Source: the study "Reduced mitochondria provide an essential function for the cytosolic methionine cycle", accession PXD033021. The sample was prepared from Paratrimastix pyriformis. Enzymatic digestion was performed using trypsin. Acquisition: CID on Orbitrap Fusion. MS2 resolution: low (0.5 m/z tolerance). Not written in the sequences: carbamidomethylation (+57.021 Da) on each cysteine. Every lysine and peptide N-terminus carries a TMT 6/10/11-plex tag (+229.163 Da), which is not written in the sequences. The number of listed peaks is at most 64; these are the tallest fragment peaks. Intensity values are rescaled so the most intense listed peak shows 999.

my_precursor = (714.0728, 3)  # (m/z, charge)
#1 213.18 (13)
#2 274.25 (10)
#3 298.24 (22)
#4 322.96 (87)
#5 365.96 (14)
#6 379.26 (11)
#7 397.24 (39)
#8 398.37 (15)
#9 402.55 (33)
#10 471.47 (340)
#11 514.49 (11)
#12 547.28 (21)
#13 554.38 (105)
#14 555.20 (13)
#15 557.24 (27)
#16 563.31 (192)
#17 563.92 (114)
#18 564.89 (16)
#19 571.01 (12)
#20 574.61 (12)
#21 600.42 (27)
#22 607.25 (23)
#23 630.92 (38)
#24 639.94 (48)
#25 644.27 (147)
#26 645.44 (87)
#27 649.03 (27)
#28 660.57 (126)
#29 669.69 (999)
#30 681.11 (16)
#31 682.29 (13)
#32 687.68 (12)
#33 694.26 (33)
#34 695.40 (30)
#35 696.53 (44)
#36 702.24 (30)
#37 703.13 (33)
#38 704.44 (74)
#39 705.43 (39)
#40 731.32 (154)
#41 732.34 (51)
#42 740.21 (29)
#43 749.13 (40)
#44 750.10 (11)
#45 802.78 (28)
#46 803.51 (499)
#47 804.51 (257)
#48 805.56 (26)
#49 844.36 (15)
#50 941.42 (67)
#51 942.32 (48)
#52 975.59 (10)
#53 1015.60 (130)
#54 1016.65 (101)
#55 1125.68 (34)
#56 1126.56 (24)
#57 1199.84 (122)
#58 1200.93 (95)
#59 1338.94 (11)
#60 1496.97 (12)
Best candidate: LTLFVPDPSPISPPFQR, probability 99%
PTMs: only the fixed ones | Chemical formula: C99[13C]4H159N22[15N]O26 | Calculated mass: 2139.1931 Da | Matched intensity: 82% | Backbone bonds with an ion: 9 of 16 | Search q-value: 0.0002 | Source protein: START domain-containing protein (PAPYR_4934, A0ABQ8UIT5) | Location: 6-22 | Measured neutral mass: 2139.197 Da | Residues whose order the peaks leave open: L1-L3, P6-D7, P8-S9, P14-R17
Fragment ions: y4 = 547.28 | y5 = 644.27 | y5 2+ = 322.96 | y6 = 731.32 | y8 = 941.42 | y8 2+ = 471.47 | y10 = 1125.68 | y10 2+ = 563.31 | y12 2+ = 669.69 | b3 = 557.24 | b4 = 704.44 | b5 = 803.51 | b7 = 1015.60 | b9 = 1199.84 | b9 2+ = 600.42 | b10 2+ = 649.03 | b12 2+ = 749.13 | y10-H2O 2+ = 554.38 | y12-H2O 2+ = 660.57 | b10-H2O 2+ = 639.94 | b11-H2O 2+ = 696.53 | y6 isotope = 732.34 | b5 isotope = 804.51 | y8 isotope = 942.32 | b7 isotope = 1016.65 | y10 isotope = 1126.56 | b9 isotope = 1200.93